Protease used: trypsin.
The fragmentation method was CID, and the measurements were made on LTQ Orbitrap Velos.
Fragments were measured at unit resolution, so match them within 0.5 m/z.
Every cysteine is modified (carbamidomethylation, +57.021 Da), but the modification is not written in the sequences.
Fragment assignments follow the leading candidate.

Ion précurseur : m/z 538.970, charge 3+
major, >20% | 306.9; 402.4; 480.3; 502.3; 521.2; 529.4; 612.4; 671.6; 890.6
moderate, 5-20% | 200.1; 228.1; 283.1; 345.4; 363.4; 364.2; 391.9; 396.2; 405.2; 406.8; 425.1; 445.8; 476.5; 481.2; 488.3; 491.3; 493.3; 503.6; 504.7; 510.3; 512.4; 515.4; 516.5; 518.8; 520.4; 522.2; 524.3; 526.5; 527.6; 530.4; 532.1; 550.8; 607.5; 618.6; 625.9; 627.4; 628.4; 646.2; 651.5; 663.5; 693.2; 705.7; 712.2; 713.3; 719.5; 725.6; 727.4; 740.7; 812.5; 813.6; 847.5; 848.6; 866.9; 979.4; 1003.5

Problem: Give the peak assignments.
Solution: {"y3 +GLR": 345.4, "y4 +G": 402.4, "y5 +I": 515.4, "y6 +P": 612.4, "y6^2+": 306.9, "y7 +L": 725.6, "y7^2+": 363.4, "b6": 727.4, "b7 +Y": 890.6, "b7^2+": 445.8, "b8 +L": 1003.5, "b8^2+": 502.3, "b9^2+ +P": 550.8, "b13-18^2+": 712.2}

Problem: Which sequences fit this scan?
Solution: IRDQDVYLPIGGLR
Confidence: 99%

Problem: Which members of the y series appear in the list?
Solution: y3, y4, y5, y6 and y7.